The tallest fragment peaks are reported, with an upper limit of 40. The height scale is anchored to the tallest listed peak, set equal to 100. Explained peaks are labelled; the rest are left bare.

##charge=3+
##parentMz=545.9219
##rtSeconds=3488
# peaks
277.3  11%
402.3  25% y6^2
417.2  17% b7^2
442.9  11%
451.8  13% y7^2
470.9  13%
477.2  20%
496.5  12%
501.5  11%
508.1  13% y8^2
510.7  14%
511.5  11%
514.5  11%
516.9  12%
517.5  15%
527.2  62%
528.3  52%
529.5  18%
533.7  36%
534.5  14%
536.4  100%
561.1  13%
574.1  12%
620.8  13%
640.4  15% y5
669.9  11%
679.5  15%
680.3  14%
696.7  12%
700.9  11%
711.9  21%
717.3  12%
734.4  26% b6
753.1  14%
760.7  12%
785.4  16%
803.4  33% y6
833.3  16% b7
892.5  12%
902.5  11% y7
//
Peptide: LDDNYLVYTNYDK 90%
Modifications: none; Formula: C74H106N16O26; Monoisotopic mass: 1634.7464 Da; Precursor error: -1.6 ppm; Share of listed intensity explained: 22%; Residues whose order the peaks leave open: L1-Y5, T9-K13

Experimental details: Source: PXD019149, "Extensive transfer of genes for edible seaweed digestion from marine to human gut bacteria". The sample is from Bacteroides thetaiotaomicron. The peptides come from proteins digested with trypsin. Tandem mass spectra were obtained on LTQ Orbitrap Classic by means of CID fragmentation. Expect fragment mass errors of up to 0.5 m/z.